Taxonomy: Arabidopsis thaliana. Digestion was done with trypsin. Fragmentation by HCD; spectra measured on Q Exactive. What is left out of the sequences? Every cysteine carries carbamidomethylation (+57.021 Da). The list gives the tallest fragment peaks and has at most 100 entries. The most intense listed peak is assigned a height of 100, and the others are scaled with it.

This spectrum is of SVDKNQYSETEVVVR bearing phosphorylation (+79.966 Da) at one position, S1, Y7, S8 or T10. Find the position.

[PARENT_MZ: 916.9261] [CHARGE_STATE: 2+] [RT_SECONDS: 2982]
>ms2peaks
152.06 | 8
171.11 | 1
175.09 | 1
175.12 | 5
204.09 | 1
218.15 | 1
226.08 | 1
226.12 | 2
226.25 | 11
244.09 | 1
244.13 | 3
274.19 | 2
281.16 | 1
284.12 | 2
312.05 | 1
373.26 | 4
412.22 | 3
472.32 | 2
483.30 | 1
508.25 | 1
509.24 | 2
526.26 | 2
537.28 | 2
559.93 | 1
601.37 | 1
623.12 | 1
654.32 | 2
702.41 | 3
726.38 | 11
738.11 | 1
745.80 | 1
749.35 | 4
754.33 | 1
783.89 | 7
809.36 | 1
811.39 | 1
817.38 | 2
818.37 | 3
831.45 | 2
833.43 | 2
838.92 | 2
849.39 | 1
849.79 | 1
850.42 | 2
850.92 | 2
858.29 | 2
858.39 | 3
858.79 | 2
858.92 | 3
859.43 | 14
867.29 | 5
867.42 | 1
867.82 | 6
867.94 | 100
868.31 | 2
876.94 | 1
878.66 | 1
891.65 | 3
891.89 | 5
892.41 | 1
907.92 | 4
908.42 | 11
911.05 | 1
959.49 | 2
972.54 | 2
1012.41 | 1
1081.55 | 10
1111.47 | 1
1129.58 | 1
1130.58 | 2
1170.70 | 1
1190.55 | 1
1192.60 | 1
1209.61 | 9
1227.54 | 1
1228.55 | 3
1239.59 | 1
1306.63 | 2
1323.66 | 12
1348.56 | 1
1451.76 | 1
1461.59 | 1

The modification must be on S1, not on Y7, to fit y12 2+ at 726.38, y9 at 1081.55 and y11 at 1323.66. For y12 2+ at 726.38, y9 at 1081.55 and y11 at 1323.66, S1 gives a match and placement on S8 gives none. It is S1, and not T10, that fits y12 2+ at 726.38, y9 at 1081.55 and y11 at 1323.66. Modification site S1, peptide S(+79.97)VDKNQYSETEVVVR.

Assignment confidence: 99%
Annotation: 175.12 y1, 244.13 int(DK), 274.19 y2, 284.12 b3-H3PO4, 373.26 y3, 412.22 b4-H3PO4, 472.32 y4, 526.26 b5-H3PO4, 601.37 y5, 654.32 b6-H3PO4, 702.41 y6, 726.38 y12 2+, 783.89 y13 2+, 817.38 b7-H3PO4, 831.45 y7, 833.43 y14 2+, 867.94 parent-H3PO4 2+, 907.92 parent-H2O 2+, 908.42 parent-NH3 2+, 1081.55 y9, 1209.61 y10, 1306.63 y11-NH3, 1323.66 y11, 1451.76 y12